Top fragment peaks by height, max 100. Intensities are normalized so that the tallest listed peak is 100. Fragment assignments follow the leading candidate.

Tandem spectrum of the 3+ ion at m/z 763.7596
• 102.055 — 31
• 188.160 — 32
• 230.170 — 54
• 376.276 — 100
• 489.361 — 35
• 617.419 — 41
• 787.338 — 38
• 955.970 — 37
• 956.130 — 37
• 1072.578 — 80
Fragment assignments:
mz,ion
102.055,imm(E)
230.170,whole tag
376.276,y1
489.361,y2
617.419,y4
1072.578,b8
Call: (+229.16)-VTVVEEADVVEIC(+57.02)GALK(+229.16)
Estimated probability: 0.90
PTMs: a TMT 6/10/11-plex tag on the N-terminus, carbamidomethylation on C13 and a TMT 6/10/11-plex tag on K17; Monoisotopic mass: 2288.2703 Da; Error: -5.8 ppm; Share of listed intensity explained: 70%; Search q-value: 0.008; Protein match: Glycerol-3-phosphate dehydrogenase [NAD(+)] (gpd1b, Q7T1E0); Species: Danio rerio; Observed mass: 2288.257 Da; Order not shown by the fragments: V1-D8, V9-C13, G14-A15

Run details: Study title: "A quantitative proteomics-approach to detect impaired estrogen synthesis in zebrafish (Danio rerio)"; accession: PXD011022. Sampled organism(s): Danio rerio. Sample conditions: material: liver; time: 21 days exposure. Protein cleavage by trypsin. Instrument used: Q Exactive.